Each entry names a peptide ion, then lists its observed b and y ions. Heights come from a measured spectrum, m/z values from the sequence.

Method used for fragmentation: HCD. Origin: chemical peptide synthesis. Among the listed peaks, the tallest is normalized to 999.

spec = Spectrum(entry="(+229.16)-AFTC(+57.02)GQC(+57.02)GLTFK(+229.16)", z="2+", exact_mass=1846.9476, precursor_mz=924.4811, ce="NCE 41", peakList={1139.608: (70, "y8"), 1111.486: (210, "b8"), 1054.465: (90, "b7"), 954.528: (100, "y6"), 894.434: (190, "b6"), 794.497: (150, "y5"), 766.376: (200, "b5"), 737.476: (80, "y4"), 709.354: (150, "b4"), 624.392: (270, "y3"), 549.323: (240, "b3"), 523.344: (310, "y2"), 448.276: (519, "b2"), 376.276: (919, "y1"), 301.207: (999, "b1")})

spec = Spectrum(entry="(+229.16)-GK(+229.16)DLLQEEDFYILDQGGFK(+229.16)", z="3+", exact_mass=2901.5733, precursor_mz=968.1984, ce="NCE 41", peakList={1486.815: (80, "b9"), 1371.788: (10, "b8"), 1242.746: (30, "b7"), 1113.703: (60, "b6"), 1106.641: (30, "y8"), 993.557: (100, "y7"), 985.645: (110, "b5"), 898.977: (10, "b11++"), 880.473: (110, "y6"), 872.561: (120, "b4"), 817.445: (70, "b10++"), 765.446: (160, "y5"), 759.477: (380, "b3"), 743.911: (999, "b9++"), 686.398: (190, "b8++"), 644.450: (30, "b2"), 637.387: (250, "y4"), 621.877: (250, "b7++"), 580.366: (140, "y3"), 557.355: (350, "b6++"), 523.344: (100, "y2"), 493.326: (250, "b5++"), 436.784: (250, "b4++"), 380.242: (859, "b3++"), 376.276: (320, "y1"), 322.728: (20, "b2++"), 287.192: (30, "b1")})

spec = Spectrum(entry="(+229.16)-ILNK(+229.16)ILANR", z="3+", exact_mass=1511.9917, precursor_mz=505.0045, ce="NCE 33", peakList={669.947: (839, "b8++"), 612.926: (519, "b7++"), 585.880: (699, "y8++"), 577.407: (749, "b6++"), 570.381: (40, "b3"), 529.338: (260, "y7++"), 520.865: (999, "b5++"), 473.283: (120, "y4"), 472.316: (110, "y6++"), 464.323: (699, "b4++"), 456.338: (100, "b2"), 360.199: (70, "y3"), 343.254: (290, "b1"), 289.162: (40, "y2"), 175.119: (769, "y1")})

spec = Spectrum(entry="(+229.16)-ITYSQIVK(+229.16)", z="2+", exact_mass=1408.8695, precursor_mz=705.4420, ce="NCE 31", peakList={1067.630: (979, "y7"), 1034.608: (420, "b7"), 966.582: (380, "y6"), 935.540: (490, "b6"), 822.456: (370, "b5"), 803.519: (470, "y5"), 716.487: (270, "y4"), 694.397: (240, "b4"), 607.365: (330, "b3"), 588.428: (320, "y3"), 475.344: (569, "y2"), 444.302: (480, "b2"), 376.276: (799, "y1"), 343.254: (999, "b1")})

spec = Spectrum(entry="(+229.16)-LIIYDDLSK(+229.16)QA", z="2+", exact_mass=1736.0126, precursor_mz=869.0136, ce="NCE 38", peakList={1394.773: (90, "y10"), 1281.689: (180, "y9"), 1168.605: (260, "y8"), 1162.656: (50, "b8"), 1075.624: (60, "b7"), 1005.541: (150, "y7"), 962.540: (340, "b6"), 890.514: (230, "y6"), 847.513: (180, "b5"), 824.490: (50, "b10++"), 775.488: (290, "y5"), 760.460: (110, "b9++"), 732.486: (120, "b4"), 662.403: (230, "y4"), 575.371: (160, "y3"), 569.422: (400, "b3"), 456.338: (849, "b2"), 343.254: (999, "b1")})

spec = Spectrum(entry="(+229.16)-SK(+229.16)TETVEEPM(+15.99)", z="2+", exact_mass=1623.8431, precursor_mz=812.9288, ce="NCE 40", peakList={1362.752: (50, "b8"), 1233.709: (150, "b7"), 1104.667: (90, "b6"), 1005.598: (160, "b5"), 904.550: (140, "b4"), 775.508: (40, "b3"), 730.406: (30, "b9++"), 681.879: (290, "b8++"), 674.460: (60, "b2"), 617.358: (579, "b7++"), 552.837: (310, "b6++"), 503.303: (450, "b5++"), 317.202: (20, "b1"), 263.106: (999, "y2"), 166.053: (400, "y1")})

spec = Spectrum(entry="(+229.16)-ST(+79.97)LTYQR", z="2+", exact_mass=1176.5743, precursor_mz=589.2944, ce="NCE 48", peakList={680.373: (110, "y5"), 567.289: (70, "y4"), 466.241: (110, "y3"), 317.202: (230, "b1"), 303.178: (120, "y2"), 175.119: (999, "y1")})

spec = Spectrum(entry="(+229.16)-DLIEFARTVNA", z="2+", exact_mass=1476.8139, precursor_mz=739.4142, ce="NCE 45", peakList={1133.631: (120, "y10"), 1020.547: (60, "y9"), 918.513: (100, "b6"), 907.463: (50, "y8"), 847.476: (210, "b5"), 778.421: (110, "y7"), 700.408: (789, "b4"), 571.365: (430, "b3"), 560.315: (60, "y5"), 537.811: (60, "b7++"), 458.281: (549, "b2"), 345.197: (999, "b1"), 303.166: (50, "y3"), 204.098: (100, "y2")})

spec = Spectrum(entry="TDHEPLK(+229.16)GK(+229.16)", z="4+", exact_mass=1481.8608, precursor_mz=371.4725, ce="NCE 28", peakList={580.236: (150, "b5"), 525.793: (10, "b7++"), 500.850: (140, "y5++"), 483.183: (90, "b4"), 461.278: (30, "y8+++"), 452.323: (60, "y4++"), 433.297: (330, "y2"), 395.781: (999, "y3++"), 376.276: (90, "y1"), 354.141: (50, "b3"), 347.164: (10, "b6++"), 334.236: (20, "y5+++"), 290.622: (70, "b5++"), 242.095: (10, "b4++"), 217.152: (30, "y2++"), 188.642: (20, "y1++")})

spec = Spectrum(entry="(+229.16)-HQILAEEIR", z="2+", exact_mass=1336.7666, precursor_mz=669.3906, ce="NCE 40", peakList={1050.578: (130, "b7"), 971.552: (240, "y8"), 921.536: (150, "b6"), 843.493: (160, "y7"), 792.493: (160, "b5"), 730.409: (140, "y6"), 721.456: (250, "b4"), 617.325: (130, "y5"), 608.372: (450, "b3"), 546.288: (60, "y4"), 525.793: (30, "b7++"), 495.288: (699, "b2"), 461.271: (70, "b6++"), 417.246: (220, "y3"), 396.750: (110, "b5++"), 367.229: (579, "b1"), 361.232: (160, "b4++"), 288.203: (999, "y2"), 175.119: (969, "y1")})

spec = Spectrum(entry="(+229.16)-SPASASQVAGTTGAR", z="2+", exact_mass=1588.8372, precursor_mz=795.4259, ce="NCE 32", peakList={1415.733: (130, "b14"), 1344.696: (20, "b13"), 1273.650: (999, "y14"), 1186.627: (40, "b11"), 1176.597: (130, "y13"), 1105.560: (240, "y12"), 1085.579: (220, "b10"), 1028.557: (120, "b9"), 1018.528: (150, "y11"), 957.520: (260, "b8"), 947.490: (210, "y10"), 860.458: (100, "y9"), 858.452: (300, "b7"), 732.400: (120, "y8"), 730.393: (110, "b6"), 643.361: (170, "b5"), 637.328: (60, "y14++"), 633.331: (190, "y7"), 572.324: (150, "b4"), 562.294: (100, "y6"), 485.292: (140, "b3"), 414.255: (20, "b2"), 404.225: (60, "y4"), 317.202: (889, "b1"), 303.178: (70, "y3"), 175.119: (440, "y1")})

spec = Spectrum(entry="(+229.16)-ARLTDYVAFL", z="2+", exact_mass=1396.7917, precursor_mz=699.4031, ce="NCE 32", peakList={1266.704: (20, "b9"), 1119.636: (240, "b8"), 1048.599: (110, "b7"), 949.530: (60, "b6"), 786.467: (80, "b5"), 633.856: (519, "b9++"), 560.322: (999, "b8++"), 524.803: (400, "b7++"), 475.269: (150, "b6++"), 393.737: (350, "b5++"), 350.207: (20, "y3"), 279.170: (260, "y2"), 132.102: (20, "y1")})

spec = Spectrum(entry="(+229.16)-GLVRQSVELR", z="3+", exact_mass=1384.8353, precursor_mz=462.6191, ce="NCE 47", peakList={731.405: (90, "y6"), 655.445: (40, "b4"), 603.346: (160, "y5"), 550.333: (40, "y9++"), 549.827: (60, "b8++"), 516.314: (50, "y4"), 499.344: (250, "b3"), 493.791: (10, "y8++"), 485.306: (60, "b7++"), 435.772: (200, "b6++"), 417.246: (130, "y3"), 400.276: (929, "b2"), 392.256: (90, "b5++"), 328.226: (190, "b4++"), 288.203: (909, "y2"), 287.192: (629, "b1"), 175.119: (999, "y1")})

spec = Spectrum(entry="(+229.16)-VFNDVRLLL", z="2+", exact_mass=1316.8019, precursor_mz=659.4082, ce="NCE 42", peakList={989.578: (100, "y8"), 842.509: (30, "y7"), 804.445: (90, "b5"), 705.377: (909, "b4"), 613.440: (999, "y5"), 593.861: (20, "b8++"), 590.350: (150, "b3"), 537.319: (30, "b7++"), 514.371: (60, "y4"), 480.777: (220, "b6++"), 476.307: (150, "b2"), 329.239: (390, "b1"), 245.186: (80, "y2"), 132.102: (20, "y1")})